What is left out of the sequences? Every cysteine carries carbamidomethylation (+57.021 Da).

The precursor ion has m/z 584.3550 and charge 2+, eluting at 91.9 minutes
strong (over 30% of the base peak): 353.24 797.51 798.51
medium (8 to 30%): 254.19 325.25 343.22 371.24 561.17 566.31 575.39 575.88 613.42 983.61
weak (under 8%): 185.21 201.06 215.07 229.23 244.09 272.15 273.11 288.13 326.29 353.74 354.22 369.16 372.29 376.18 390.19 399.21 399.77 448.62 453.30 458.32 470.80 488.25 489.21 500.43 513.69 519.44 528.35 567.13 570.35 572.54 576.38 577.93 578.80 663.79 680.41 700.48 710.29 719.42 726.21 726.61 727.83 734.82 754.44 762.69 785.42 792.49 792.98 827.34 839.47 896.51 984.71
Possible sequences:
* LASVPEIGLLR 99%
Elemental formula: C53H94N14O15
Precursor mass error: -5.9 ppm
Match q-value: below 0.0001
Protein: Vacuolar protein 14 C-terminal Fig4-binding domain-containing protein (AB1Y20_010115, A0AB34K7Z3)
Taxon: Prymnesium parvum
Precursor neutral mass: 1166.695 Da
Assignments: b2 at 185.21, a3 at 244.09, b3-H2O at 254.19, b3 at 272.15, y2 at 288.13, a4 at 343.22, b4-H2O at 353.24, b4 at 371.24, b4 M+1 at 372.29, y7++ at 399.21, y4 at 458.32, precursor-H2O++ at 575.39, y6 at 700.48, y7 at 797.51, y7 M+1 at 798.51, y8 at 896.51, y9 at 983.61, y9 M+1 at 984.71

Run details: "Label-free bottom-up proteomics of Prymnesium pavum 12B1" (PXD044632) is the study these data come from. Taxon: Prymnesium parvum. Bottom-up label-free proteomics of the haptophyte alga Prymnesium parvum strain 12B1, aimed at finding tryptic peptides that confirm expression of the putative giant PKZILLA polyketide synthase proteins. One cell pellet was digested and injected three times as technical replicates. Sample details: strain: 12B1; material: lyophilized cell pellet; extract: tryptic peptides (urea/SDS lysate). Digested with trypsin. Tandem mass spectra were obtained on Orbitrap Fusion by means of CID fragmentation. Fragment masses are of low resolution, good to about 0.5 m/z.